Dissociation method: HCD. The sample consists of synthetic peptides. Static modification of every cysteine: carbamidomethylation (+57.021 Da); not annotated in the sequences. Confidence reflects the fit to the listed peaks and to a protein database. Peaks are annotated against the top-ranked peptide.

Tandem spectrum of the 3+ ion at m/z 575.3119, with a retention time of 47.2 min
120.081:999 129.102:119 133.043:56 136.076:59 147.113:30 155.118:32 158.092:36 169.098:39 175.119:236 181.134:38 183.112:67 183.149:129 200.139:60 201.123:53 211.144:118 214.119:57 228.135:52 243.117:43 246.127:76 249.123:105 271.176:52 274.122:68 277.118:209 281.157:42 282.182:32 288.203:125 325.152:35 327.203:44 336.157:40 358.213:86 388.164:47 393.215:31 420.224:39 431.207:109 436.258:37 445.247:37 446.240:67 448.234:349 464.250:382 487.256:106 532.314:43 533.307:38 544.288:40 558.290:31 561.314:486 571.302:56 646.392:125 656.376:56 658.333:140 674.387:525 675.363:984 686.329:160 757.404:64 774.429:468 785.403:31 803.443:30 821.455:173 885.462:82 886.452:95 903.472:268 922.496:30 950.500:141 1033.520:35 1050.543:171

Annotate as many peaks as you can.
175.119 y_1 +R, 288.203 y_2 +L, 448.234 y_3 +C, 675.363 y_5 +NL, 774.429 y_6 +V, 903.472 y_7 +E, 1050.543 y_8 +F, 393.215 b_3 +KTY, 464.250 b_4 +A, 281.157 b_5 2+ +P, 674.387 b_6 +I, 821.455 b_7 +F, 950.500 b_8 +E, 158.092 y_1-NH3, 271.176 y_2-NH3, 431.207 y_3-NH3, 544.288 y_4-NH3, 658.333 y_5-NH3, 757.404 y_6-NH3, 885.462 y_7-H2O, 886.452 y_7-NH3, 1033.520 y_8-NH3, 446.240 b_4-H2O, 656.376 b_6-H2O, 803.443 b_7-H2O, 436.258 a_4, 646.392 a_6, 169.098 int. AP, 183.149 int. PI-CO, 200.139 int. NL-CO, 211.144 int. PI, 214.119 int. VN, 228.135 int. NL, 246.127 int. LC-CO, 249.123 int. FE-CO, 274.122 int. LC, 277.118 int. FE, 282.182 int. API, 327.203 int. VNL, 336.157 int. TYA, 358.213 int. PIF, 388.164 int. NLC, 445.247 int. YAPI, 487.256 int. PIFE, 120.081 imm(F), 133.043 imm(C(cam)), 136.076 imm(Y)

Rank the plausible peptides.
KTYAPIFEVNLCLR
P(correct): 99%

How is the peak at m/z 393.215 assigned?
m/z 393.215 = b_3; the first 3 residues (KTY), charge 1+.